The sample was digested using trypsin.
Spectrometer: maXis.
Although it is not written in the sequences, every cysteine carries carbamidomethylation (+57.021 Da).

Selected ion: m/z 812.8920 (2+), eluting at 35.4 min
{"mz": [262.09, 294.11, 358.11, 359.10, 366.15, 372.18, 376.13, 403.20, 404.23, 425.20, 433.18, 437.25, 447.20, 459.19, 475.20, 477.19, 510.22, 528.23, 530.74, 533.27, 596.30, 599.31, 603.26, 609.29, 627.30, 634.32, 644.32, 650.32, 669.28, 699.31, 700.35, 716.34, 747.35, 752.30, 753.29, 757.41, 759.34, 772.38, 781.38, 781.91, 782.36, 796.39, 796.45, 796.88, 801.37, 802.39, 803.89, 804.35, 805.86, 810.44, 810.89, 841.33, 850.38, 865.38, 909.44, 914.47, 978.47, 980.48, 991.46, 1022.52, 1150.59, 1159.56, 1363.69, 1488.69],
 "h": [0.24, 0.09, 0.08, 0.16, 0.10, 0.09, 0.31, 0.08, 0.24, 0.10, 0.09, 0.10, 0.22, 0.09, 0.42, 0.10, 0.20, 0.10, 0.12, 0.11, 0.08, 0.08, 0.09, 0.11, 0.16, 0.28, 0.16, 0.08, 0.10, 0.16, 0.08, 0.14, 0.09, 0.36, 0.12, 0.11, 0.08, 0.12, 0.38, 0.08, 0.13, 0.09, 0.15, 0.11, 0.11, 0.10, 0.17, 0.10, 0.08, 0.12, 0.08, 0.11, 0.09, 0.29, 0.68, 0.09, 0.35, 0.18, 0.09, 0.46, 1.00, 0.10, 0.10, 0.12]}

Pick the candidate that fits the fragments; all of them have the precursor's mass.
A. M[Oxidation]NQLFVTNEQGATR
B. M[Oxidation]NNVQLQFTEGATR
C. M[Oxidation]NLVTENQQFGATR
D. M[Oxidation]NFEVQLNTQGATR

B: M[Oxidation]NNVQLQFTEGATR. Ion matches (b and y): 3 for A, 14 for B, 3 for C and 3 for D.

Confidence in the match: 0.99
What each peak is: 1150.59 y10, 909.44 y8, 1022.52 y9, 475.20 b4, 781.38 y7, 376.13 b3, 634.32 y6, 262.09 b2, 404.23 y4, 803.89 precursor-H2O++, 359.10 b3-NH3, 699.31 b6-NH3, 716.34 b6, 533.27 y5, 1363.69 y12, 603.26 b5, 991.46 b8, 358.11 b3-H2O